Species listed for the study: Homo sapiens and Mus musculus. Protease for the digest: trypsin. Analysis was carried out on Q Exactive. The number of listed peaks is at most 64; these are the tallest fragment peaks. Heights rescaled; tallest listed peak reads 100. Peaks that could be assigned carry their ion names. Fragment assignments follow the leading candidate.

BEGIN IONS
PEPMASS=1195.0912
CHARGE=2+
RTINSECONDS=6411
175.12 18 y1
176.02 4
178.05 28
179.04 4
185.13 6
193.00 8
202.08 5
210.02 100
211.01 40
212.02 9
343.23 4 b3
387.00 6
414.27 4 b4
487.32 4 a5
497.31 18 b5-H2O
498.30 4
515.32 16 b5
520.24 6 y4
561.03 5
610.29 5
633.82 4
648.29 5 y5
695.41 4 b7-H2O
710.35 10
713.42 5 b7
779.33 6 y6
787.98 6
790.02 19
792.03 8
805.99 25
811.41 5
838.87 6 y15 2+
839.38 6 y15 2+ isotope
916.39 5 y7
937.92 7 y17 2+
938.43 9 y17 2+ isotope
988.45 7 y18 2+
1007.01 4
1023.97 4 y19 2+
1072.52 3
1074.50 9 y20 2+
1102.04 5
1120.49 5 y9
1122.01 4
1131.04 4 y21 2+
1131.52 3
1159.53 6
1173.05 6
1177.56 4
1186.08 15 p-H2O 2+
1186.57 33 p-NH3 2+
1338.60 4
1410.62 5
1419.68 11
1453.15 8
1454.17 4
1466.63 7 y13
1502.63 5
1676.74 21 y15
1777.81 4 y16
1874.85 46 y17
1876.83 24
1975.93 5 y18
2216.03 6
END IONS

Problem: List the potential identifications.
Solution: KLTATPTPLGGMTGFHMQTEDR
Reliability: firm, 99%